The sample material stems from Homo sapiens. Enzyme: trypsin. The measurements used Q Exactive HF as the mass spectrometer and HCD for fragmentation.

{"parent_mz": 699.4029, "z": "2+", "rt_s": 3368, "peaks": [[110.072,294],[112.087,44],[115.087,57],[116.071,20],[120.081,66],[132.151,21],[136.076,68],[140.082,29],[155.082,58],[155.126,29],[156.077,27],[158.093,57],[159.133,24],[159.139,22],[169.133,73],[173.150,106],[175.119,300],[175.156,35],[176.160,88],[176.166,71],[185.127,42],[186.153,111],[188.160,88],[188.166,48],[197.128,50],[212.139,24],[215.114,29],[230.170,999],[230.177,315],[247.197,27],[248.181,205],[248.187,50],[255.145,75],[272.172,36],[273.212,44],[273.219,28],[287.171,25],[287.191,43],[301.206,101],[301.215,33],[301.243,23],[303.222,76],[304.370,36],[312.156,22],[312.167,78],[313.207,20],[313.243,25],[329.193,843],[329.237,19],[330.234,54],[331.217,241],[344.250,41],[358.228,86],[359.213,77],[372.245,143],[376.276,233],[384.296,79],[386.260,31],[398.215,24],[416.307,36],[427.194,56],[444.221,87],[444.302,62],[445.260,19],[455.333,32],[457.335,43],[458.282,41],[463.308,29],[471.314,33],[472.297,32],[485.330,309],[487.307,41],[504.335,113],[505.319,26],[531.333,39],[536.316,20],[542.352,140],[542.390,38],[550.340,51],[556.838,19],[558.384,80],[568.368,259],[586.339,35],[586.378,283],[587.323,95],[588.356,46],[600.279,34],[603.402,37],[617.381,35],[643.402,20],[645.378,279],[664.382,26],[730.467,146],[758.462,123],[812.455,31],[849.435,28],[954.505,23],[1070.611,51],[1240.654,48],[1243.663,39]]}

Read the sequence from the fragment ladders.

Precursor at m/z 699.4029 and 2+, hence neutral mass 1396.791 Da.

The y-ion series, read from the C-terminus, with a start of 19.018 (water plus a proton):
y1 175.119: +156.101 = R
y2 272.172: +97.053 = P
y3 329.193: +57.021 = G
y4 444.221: +115.028 = a gap consistent with D
y? 954.505: +510.284 = an unassigned stretch
Gap between the last y ion and the whole peptide (MH+): 443.29 = a gap that may be L/I + T, after taking off the terminal +229.16 (this step gives no order)

b ions in order from the N-terminus, measured from a proton (1.007):
b1 331.217: +330.210 = T with the terminal +229.16
b2 444.302: +113.085 = L/I
b3 531.333: +87.031 = S
b4 588.356: +57.023 = G
b5 645.378: +57.022 = G
b6 758.462: +113.084 = L/I

From b 758.462, y 444.221 and the neutral mass: 196.12 = a gap that may be P + V (this step gives no order)

Putting the steps together: (+229.16)-TLSGGL(196.12 Da)(115.028 Da)GPR. This is not a full sequence. Leu and Ile weigh the same, so both are written L.

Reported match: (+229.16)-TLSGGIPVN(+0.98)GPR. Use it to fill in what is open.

196.12 = PV (calculated 196.121)
115.028 = N(+0.98) (calculated 115.027)
Whole peptide: calculated 1396.788 Da, measured 1396.791.

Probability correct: 99%
Peak identities:
ion	m/z
R-NH3 immonium	112.087
y1-NH3	158.093
y1	175.119
whole tag	230.170
y2-NH3	255.145
y2	272.172
a1	303.222
internal-PVN(+0.98)	312.156
y3-NH3	312.167
y3	329.193
b1	331.217
a2	416.307
y4-NH3	427.194
y4	444.221
b2	444.302
b3	531.333
b4	588.356
a5	617.381
b5	645.378
a6	730.467
b6	758.462
y10	954.505